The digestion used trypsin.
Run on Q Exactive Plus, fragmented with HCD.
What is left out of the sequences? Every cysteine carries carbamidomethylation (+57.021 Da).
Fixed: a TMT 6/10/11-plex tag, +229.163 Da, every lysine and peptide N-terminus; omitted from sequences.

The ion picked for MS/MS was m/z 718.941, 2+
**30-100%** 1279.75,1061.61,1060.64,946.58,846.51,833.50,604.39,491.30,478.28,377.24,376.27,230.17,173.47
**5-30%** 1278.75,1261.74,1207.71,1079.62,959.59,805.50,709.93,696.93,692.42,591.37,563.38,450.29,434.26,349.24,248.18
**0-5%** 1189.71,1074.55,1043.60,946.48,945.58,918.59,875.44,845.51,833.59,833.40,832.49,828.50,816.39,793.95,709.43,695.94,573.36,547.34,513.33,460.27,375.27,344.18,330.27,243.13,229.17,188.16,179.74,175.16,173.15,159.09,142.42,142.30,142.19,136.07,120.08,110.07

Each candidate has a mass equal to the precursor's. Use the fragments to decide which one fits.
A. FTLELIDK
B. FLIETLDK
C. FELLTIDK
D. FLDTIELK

Which one? A, FTLELIDK. The matched b and y ions number 12 for A, 8 for B, 8 for C and 4 for D.

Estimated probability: 99%
Labelled peaks: y1 376.27; y2 491.30; y3 604.39; y5 846.51; y6 959.59; y7 1060.64; b1 377.24; b2 478.28; b3 591.37; b5 833.50; b6 946.58; b7 1061.61; y5-H2O 828.50; b2-H2O 460.27; b3-H2O 573.36; b7-H2O 1043.60; a1 349.24; a2 450.29; a3 563.38; a5 805.50; a6 918.59; parent-H2O++ 709.93; LE internal 243.13; TLE internal 344.18; imm(F) 120.08; cleaved tag 230.17